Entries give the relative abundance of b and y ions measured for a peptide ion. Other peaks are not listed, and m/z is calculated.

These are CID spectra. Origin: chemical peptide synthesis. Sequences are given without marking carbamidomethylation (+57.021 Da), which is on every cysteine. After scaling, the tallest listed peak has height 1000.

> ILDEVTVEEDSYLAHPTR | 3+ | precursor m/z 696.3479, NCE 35
227.175 (20) (b2)
342.202 (10) (b3)
373.219 (10) (y3)
471.245 (10) (b4)
510.278 (10) (y4)
570.313 (30) (b5)
594.786 (30) (y10++)
659.307 (90) (y11++)
708.841 (50) (y12++)
759.365 (260) (y13++)
808.899 (100) (y14++)
873.421 (80) (y15++)
930.934 (1000) (y16++)
987.476 (100) (y17++)

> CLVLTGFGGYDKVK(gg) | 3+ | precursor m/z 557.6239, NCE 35
244.663 (30) (y3++)
261.156 (520) (y1)
274.122 (190) (b2)
360.224 (110) (y2)
373.190 (320) (b3)
383.708 (380) (y5++)
412.219 (350) (y6++)
440.730 (700) (y7++)
486.274 (200) (b4)
488.319 (230) (y3)
514.264 (230) (y8++)
542.775 (320) (y9++)
587.322 (90) (b5)
593.299 (270) (y10++)
603.346 (1000) (y4)
644.344 (290) (b6)
649.841 (470) (y11++)
656.324 (140) (b12++)
699.375 (580) (y12++)
705.858 (310) (b13++)
755.917 (40) (y13++)
766.409 (250) (y5)
791.412 (240) (b7)
823.431 (210) (y6)
848.433 (90) (b8)
880.452 (210) (y7)
905.455 (340) (b9)
1068.518 (20) (b10)
1183.545 (30) (b11)
1311.640 (20) (b12)

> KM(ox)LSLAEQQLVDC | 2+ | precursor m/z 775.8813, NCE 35
276.138 (80) (b2)
294.075 (510) (y2)
393.144 (180) (y3)
506.228 (160) (y4)
523.271 (50) (b9++)
579.813 (160) (b10++)
589.338 (20) (b5)
629.347 (170) (b11++)
634.286 (330) (y5)
660.375 (70) (b6)
686.861 (1000) (b12++)
762.345 (110) (y6)
789.417 (110) (b7)
891.388 (20) (y7)
917.476 (340) (b8)
962.425 (20) (y8)
1045.535 (330) (b9)
1075.509 (80) (y9)
1158.619 (410) (b10)
1257.687 (880) (b11)
1275.625 (10) (y11)
1372.714 (210) (b12)

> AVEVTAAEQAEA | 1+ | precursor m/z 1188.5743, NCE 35
571.309 (30) (b6)
618.273 (10) (y6)
642.346 (80) (b7)
771.388 (210) (b8)
899.447 (380) (b9)
970.484 (940) (b10)
1099.527 (1000) (b11)
1117.537 (20) (y11)

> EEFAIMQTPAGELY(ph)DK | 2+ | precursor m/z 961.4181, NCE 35
406.161 (50) (b3)
477.198 (120) (b4)
505.169 (120) (y3)
537.231 (10) (y9++)
590.282 (180) (b5)
601.260 (30) (y10++)
618.253 (220) (y4)
666.781 (20) (y11++)
721.323 (180) (b6)
723.323 (70) (y12++)
747.296 (40) (y5)
758.841 (40) (y13++)
804.318 (220) (y6)
832.375 (320) (y14++)
849.381 (240) (b7)
875.355 (100) (y7)
896.897 (150) (y15++)
950.429 (300) (b8)
972.407 (870) (y8)
1047.482 (20) (b9)
1073.455 (640) (y9)
1118.519 (80) (b10)
1175.540 (40) (b11)
1201.514 (40) (y10)
1304.583 (100) (b12)
1332.554 (1000) (y11)
1417.667 (120) (b13)
1445.638 (160) (y12)
1516.675 (60) (y13)
1660.696 (20) (b14)
1775.723 (30) (b15)

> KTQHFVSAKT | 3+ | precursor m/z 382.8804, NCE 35
120.066 (177) (y1)
230.150 (15) (b2)
248.160 (88) (y2)
253.153 (15) (y5++)
319.198 (59) (y3)
321.672 (162) (b5++)
326.687 (162) (y6++)
358.208 (132) (b3)
371.206 (1000) (b6++)
395.216 (59) (y7++)
406.230 (294) (y4)
414.722 (44) (b7++)
450.240 (88) (b8++)
459.246 (44) (y8++)
495.267 (235) (b4)
505.298 (265) (y5)
509.769 (221) (y9++)
514.288 (515) (b9++)
642.336 (29) (b5)
652.366 (44) (y6)
741.404 (15) (b6)
899.473 (59) (b8)

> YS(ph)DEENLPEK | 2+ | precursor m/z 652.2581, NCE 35
276.155 (30) (y2)
331.069 (70) (b2)
373.208 (1000) (y3)
446.096 (20) (b3)
486.292 (180) (y4)
487.227 (40) (y8++)
570.726 (10) (y9++)
575.138 (80) (b4)
600.335 (150) (y5)
704.181 (50) (b5)
729.378 (130) (y6)
818.224 (50) (b6)
858.420 (100) (y7)
931.308 (240) (b7)
973.447 (130) (y8)
1140.446 (50) (y9)
1157.403 (30) (b9)

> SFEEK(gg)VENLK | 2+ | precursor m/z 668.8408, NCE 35
235.108 (150) (b2)
260.197 (120) (y2)
364.150 (110) (b3)
374.240 (390) (y3)
422.748 (70) (y6++)
487.269 (70) (y7++)
493.193 (110) (b4)
503.282 (870) (y4)
551.791 (380) (y8++)
595.788 (10) (b9++)
602.351 (1000) (y5)
625.325 (110) (y9++)
735.331 (340) (b5)
834.399 (460) (b6)
844.489 (640) (y6)
963.442 (330) (b7)
973.531 (630) (y7)
1077.485 (130) (b8)
1102.574 (480) (y8)
1190.569 (220) (b9)